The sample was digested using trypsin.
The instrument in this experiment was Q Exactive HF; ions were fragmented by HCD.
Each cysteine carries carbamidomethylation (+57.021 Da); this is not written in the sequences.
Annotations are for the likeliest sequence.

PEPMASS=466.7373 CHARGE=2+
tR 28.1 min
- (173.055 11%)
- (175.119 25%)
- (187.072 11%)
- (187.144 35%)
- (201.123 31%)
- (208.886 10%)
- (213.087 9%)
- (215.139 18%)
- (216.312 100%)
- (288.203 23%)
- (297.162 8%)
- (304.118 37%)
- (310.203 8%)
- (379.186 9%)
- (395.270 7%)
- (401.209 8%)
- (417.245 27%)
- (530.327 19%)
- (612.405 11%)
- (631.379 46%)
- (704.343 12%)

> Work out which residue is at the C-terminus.
That is arginine (R).

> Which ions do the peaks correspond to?
175.12 is y1, 288.20 is y2, 417.25 is y3, 530.33 is y4, 631.38 is y5, 173.06 is b2

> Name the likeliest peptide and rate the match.
DGETIELR - firm, 99%

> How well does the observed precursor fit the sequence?
Using the theoretical m/z of 466.7378, one obtains an error of -1.1 ppm.

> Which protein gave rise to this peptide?
Transcobalamin-2 (TCN2, Q9XSC9), residues 421 to 428.

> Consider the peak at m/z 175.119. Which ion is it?
Ion: y1. m/z: 175.119. Corresponds to the last residue (R), charge 1+.

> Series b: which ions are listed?
b2.